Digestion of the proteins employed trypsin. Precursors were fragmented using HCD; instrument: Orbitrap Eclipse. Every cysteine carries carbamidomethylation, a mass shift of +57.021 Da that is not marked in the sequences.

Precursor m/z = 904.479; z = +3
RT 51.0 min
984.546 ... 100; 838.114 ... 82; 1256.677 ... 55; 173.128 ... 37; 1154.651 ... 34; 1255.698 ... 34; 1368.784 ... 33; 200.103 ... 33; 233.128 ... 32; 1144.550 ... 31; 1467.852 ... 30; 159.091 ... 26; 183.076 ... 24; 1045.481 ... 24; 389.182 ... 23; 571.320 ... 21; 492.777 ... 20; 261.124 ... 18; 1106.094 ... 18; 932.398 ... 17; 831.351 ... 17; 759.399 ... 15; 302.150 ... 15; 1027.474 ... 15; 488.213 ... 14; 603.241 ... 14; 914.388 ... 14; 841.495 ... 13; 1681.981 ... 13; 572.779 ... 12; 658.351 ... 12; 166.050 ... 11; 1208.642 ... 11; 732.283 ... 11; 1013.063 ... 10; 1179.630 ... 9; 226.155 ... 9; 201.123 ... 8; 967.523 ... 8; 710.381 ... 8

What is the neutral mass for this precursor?
2710.415 Da [(m/z − 1.00728) × 3].

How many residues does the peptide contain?
26 amino acid residues.

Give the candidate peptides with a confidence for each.
AQPGFGEDEVTIVLTGLPKTSPAQQK (confidence 0.99)

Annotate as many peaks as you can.
173.128: VT-CO internal | 183.076: b2-NH3 | 200.103: b2 | 201.123: VT internal | 226.155: PK internal | 302.150: PGF internal | 488.213: PGFGE internal | 492.777: y9++ | 571.320: y5 | 603.241: PGFGED internal | 658.351: y6 | 759.399: y7 | 838.114: y24+++ | 841.495: y16++ | 967.523: y9-NH3 | 984.546: y9 | 1013.063: y19++ | 1106.094: y21++ | 1154.651: y11 | 1179.630: y22++ | 1255.698: y12 | 1256.677: y24++ | 1368.784: y13 | 1467.852: y14 | 1681.981: y16